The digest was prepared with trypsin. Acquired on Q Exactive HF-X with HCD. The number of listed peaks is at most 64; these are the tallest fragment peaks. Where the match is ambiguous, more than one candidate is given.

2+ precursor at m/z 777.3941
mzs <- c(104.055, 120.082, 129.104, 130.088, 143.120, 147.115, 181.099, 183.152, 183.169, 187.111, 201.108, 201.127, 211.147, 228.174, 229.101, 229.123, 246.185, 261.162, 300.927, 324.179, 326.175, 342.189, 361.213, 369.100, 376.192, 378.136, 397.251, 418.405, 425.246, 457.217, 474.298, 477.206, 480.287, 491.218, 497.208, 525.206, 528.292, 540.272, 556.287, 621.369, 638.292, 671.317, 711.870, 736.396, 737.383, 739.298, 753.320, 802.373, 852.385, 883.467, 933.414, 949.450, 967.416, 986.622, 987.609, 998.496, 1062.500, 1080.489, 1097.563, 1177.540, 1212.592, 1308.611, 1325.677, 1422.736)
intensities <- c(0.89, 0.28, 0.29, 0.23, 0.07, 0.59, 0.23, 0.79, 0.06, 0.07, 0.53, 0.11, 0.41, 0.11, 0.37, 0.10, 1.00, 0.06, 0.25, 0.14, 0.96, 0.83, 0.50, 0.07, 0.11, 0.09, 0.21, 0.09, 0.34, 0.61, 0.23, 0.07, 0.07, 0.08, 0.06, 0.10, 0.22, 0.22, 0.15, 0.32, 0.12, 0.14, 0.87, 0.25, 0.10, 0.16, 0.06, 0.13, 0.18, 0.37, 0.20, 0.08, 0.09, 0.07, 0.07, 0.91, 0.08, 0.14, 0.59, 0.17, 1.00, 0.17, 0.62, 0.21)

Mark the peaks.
{"147.115": "y1", "246.185": "y2", "361.213": "y3", "474.298": "y4", "621.369": "y5", "736.396": "y6", "883.467": "y7", "998.496": "y8", "1097.563": "y9", "1212.592": "y10", "1325.677": "y11", "1422.736": "y12", "711.870": "y12²⁺", "229.101": "b2", "342.189": "b3", "457.217": "b4", "556.287": "b5", "671.317": "b6", "933.414": "b8", "1080.489": "b9", "129.104": "y1-H2O", "130.088": "y1-NH3", "228.174": "y2-H2O", "324.179": "b3-H2O", "201.108": "a2", "528.292": "a5", "183.152": "internal-PL-CO", "201.127": "internal-LD-CO", "211.147": "internal-PL", "229.123": "internal-LD", "261.162": "internal-FI", "326.175": "internal-PLD", "376.192": "internal-DFI", "378.136": "internal-DFD", "425.246": "internal-PLDV", "477.206": "internal-DVDF", "491.218": "internal-DFID", "525.206": "internal-DFDF", "540.272": "internal-PLDVD", "104.055": "imm(M)", "120.082": "imm(F)"}

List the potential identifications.
MPLDVDFDFIDVK
Reliability: 99%

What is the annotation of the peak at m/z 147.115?
The ion y1 accounts for m/z 147.115: the last residue (K), charge 1+.